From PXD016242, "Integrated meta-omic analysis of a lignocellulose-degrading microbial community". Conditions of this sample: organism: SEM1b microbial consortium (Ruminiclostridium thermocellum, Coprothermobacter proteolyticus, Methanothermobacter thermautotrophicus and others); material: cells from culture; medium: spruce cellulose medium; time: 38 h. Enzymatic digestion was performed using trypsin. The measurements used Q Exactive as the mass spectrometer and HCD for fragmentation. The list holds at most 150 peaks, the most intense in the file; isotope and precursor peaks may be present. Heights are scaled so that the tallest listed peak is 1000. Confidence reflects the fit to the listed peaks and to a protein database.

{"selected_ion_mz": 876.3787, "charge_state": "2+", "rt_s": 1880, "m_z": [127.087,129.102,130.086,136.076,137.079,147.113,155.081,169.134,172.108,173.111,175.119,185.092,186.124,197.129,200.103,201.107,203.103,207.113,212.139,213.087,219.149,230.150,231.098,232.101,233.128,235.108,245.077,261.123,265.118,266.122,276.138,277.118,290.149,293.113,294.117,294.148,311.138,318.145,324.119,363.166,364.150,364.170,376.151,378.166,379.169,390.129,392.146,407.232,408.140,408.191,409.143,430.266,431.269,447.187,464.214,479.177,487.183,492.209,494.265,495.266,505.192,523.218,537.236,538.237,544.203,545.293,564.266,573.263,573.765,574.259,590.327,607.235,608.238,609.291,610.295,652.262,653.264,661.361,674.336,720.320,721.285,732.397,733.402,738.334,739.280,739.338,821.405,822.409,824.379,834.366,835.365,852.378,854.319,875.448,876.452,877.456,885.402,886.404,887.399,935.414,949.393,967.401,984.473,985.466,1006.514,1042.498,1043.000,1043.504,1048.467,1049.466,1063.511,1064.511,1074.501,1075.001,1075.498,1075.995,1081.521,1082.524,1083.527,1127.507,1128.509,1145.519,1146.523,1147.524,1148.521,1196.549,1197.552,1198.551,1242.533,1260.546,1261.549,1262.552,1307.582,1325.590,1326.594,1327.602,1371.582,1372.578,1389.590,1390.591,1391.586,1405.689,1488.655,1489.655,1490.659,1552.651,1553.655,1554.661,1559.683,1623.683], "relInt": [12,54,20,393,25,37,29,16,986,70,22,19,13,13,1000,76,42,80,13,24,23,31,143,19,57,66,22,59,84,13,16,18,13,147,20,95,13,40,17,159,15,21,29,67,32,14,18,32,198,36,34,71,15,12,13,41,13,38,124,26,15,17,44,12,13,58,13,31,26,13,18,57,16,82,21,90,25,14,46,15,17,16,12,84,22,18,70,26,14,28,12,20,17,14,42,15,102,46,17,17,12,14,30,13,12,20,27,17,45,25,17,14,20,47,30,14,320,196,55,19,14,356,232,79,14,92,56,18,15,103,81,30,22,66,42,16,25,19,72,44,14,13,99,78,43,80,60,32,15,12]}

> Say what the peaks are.
  147.113 y1
  294.148 y2
  407.232 y3
  494.265 y4
  609.291 y5
  738.334 y6
  885.402 y7
  1048.467 y8
  1145.519 y9
  573.263 y9(2+)
  1260.546 y10
  1389.590 y11
  1552.651 y12
  1623.683 y13
  200.103 b2
  363.166 b3
  492.209 b4
  607.235 b5
  129.102 y1-H2O
  130.086 y1-NH3
  230.150 y2-CH4SO
  276.138 y2-H2O
  277.118 y2-NH3
  430.266 y4-CH4SO
  545.293 y5-CH4SO
  674.336 y6-CH4SO
  720.320 y6-H2O
  821.405 y7-CH4SO
  984.473 y8-CH4SO
  1081.521 y9-CH4SO
  1127.507 y9-H2O
  1196.549 y10-CH4SO
  1242.533 y10-H2O
  1325.590 y11-CH4SO
  1371.582 y11-H2O
  1488.655 y12-CH4SO
  1559.683 y13-CH4SO
  172.108 a2
  464.214 a4
  185.092 int. DP-CO
  207.113 int. AY-CO
  213.087 int. DP
  233.128 int. PY-CO
  235.108 int. AY
  245.077 int. ED
  261.123 int. PY
  265.118 int. YE-CO
  293.113 int. YE
  311.138 int. YF
  364.150 int. AYE
  376.151 int. DPY
  390.129 int. YED-H2O
  392.146 int. FED
  408.140 int. YED
  408.191 int. PYF
  479.177 int. AYED
  505.192 int. YEDP
  523.218 int. DPYF
  537.236 int. PYFE
  652.262 int. PYFED
  136.076 Imm-Y
  137.079 Imm-Y+i
  173.111 a2+i
  201.107 b2+i
  266.122 int. YE-CO+i
  294.117 int. YE+i
  364.170 b3+i
  409.143 int. YED+i
  431.269 y4-CH4SO+i
  495.266 y4+i
  538.237 int. PYFE+i
  573.765 y9(2+)+i
  608.238 b5+i
  610.295 y5+i
  653.264 int. PYFED+i
  739.338 y6+i
  822.409 y7-CH4SO+i
  886.404 y7+i
  887.399 y7+2i
  1049.466 y8+i
  1082.524 y9-CH4SO+i
  1083.527 y9-CH4SO+2i
  1128.509 y9-H2O+i
  1146.523 y9+i
  1147.524 y9+2i
  1148.521 y9+3i
  1197.552 y10-CH4SO+i
  1198.551 y10-CH4SO+2i
  1261.549 y10+i
  1262.552 y10+2i
  1326.594 y11-CH4SO+i
  1327.602 y11-CH4SO+2i
  1372.578 y11-H2O+i
  1390.591 y11+i
  1391.586 y11+2i
  1489.655 y12-CH4SO+i
  1490.659 y12-CH4SO+2i
  1553.655 y12+i
  1554.661 y12+2i

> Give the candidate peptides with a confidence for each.
(+57.02)-AAYEDPYFEDSLM(+15.99)K (prob. 85%)

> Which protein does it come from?
Extracellular solute-binding protein family 1 (Cthe_1020, A3DE73, Acetivibrio thermocellus), residues 377 to 390.

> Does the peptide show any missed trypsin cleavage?
Missed sites: 0.

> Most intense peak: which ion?
The ion b2 gives the peak at m/z 200.103; it corresponds to the first 2 residues (AA), charge 1+.